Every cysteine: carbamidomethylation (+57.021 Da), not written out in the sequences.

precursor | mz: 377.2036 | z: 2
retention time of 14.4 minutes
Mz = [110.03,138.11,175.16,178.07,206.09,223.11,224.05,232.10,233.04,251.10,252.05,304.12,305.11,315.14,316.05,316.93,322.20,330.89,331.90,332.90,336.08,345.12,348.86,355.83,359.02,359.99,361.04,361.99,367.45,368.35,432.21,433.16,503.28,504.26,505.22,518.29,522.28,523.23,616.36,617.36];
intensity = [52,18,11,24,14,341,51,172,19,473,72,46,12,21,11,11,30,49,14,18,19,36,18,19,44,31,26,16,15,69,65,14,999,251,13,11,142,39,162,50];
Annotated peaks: y2 +GR at 232.10, y4 +AE at 432.21, y5 +A at 503.28, y6 +I at 616.36, b2 +HI at 251.10, b3 +A at 322.20, b5 +AE at 522.28, b3-H2O at 304.12, a2 at 223.11, prec-H2O++ at 368.35, y4 M+1 at 433.16, b5 M+1 at 523.23, y6 M+1 at 617.36
Shortlist:
1. HIAAEGR (prob. 0.99)
Modified residues: none | Error: -0.4 ppm | Backbone bonds with an ion: 4 of 6 | Source protein: Nitrilase (HNR31_002648, A0A7V9Z867) | Position in protein: 210-216 | Taxon: Thermaerobacillus caldiproteolyticus | Observed mass: 752.393 Da

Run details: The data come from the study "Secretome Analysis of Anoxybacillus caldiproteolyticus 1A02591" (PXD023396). Species: Thermaerobacillus caldiproteolyticus. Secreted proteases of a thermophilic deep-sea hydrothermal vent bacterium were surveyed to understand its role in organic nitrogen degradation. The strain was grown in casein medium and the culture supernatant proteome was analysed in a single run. Sample details: strain: 1A02591; material: culture supernatant (secretome); medium: casein medium (0.3% casein, 0.2% yeast extract, artificial seawater, pH 7.5); time: 12 h growth at 55°C; extract: TCA/acetone precipitated proteins, trypsin digest; genome: JAEILW000000000. Protein cleavage by trypsin. Spectra were recorded on LTQ Orbitrap Elite using CID fragmentation. Expect fragment mass errors of up to 0.5 m/z.